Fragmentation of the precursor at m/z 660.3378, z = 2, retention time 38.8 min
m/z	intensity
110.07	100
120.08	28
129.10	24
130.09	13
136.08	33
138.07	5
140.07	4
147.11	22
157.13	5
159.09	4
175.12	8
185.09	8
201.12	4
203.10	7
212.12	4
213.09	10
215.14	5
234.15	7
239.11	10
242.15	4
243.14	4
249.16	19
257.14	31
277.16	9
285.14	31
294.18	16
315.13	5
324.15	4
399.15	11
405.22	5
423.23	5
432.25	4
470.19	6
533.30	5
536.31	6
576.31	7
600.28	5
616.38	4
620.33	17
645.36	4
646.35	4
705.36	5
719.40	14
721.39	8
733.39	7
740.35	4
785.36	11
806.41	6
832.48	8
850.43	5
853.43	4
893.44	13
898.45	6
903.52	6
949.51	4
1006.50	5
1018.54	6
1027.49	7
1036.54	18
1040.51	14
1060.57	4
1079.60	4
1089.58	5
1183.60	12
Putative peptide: ETADALVSTGLDK (99%)
Molecular formula: C55H94N14O23 | Calculated mass: 1318.6616 Da | Mass error: -0.4 ppm | Bonds covered: 8 of 12 | Order not shown by the fragments: E1-T2, A3-D4, G10-D12
Ions assigned: y1 = 147.11, y4 = 432.25, y5 = 533.30, y6 = 620.33, y7 = 719.40, y8 = 832.48, y9 = 903.52, y11 = 1089.58, y1-H2O = 129.10, y1-NH3 = 130.09, b2-H2O = 213.09, b4-H2O = 399.15, b5-H2O = 470.19, a2 = 203.10
Probable co-eluting peptide: HFSVEGQLEFK, charge 2, m/z 660.83; its peaks: b2 = 285.14, y2 = 294.18, y3 = 423.23, y4 = 536.31, b5 = 600.28, y6 = 721.39, b7 = 785.36, y7 = 850.43, b8 = 898.45, y8 = 949.51, b9 = 1027.49, y9 = 1036.54, y10 = 1183.60

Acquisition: Digestion enzyme: trypsin. For these spectra the fragmentation method was HCD.